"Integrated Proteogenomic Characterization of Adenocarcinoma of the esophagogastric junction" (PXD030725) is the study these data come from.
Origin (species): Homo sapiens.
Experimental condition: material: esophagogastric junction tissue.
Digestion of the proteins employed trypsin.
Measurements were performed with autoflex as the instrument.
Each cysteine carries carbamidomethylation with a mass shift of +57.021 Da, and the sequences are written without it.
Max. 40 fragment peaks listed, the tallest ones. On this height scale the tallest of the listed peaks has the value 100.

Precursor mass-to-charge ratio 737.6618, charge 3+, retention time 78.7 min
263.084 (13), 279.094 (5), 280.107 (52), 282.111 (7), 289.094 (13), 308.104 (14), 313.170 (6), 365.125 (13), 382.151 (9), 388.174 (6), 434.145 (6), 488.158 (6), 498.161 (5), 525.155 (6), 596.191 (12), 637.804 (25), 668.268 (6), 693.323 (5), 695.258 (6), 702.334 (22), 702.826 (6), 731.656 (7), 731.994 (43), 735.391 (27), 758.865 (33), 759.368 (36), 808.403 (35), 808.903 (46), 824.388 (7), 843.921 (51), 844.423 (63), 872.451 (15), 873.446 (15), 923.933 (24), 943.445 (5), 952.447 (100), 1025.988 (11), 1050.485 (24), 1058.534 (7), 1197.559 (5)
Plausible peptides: {"CFGCAVIEDTWHYFLHR": "99%"}
Elemental formula: C101H139N27O26S2
Bonds covered: 11 of 16
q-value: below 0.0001
From protein: Methylsterol monooxygenase 1 (MSMO1, Q15800)
Residues: 142-158
Neutral mass: 2209.964 Da
Identified fragments: [(280.11, "a2"), (289.09, "int GCA"), (308.10, "b2"), (365.13, "b3"), (525.16, "b4"), (596.19, "b5"), (637.80, "y9++"), (693.32, "y10-H2O++"), (695.26, "b6"), (702.33, "y10++"), (731.66, "parent-H2O+++"), (731.99, "parent-NH3+++"), (735.39, "y5"), (758.87, "y11++"), (759.37, "y11++ isotope"), (808.40, "y12++"), (808.90, "y12++ isotope"), (843.92, "y13++"), (844.42, "y13++ isotope"), (872.45, "y6"), (923.93, "y14++"), (943.45, "y15-H2O++"), (952.45, "y15++"), (1025.99, "y16++"), (1058.53, "y7")]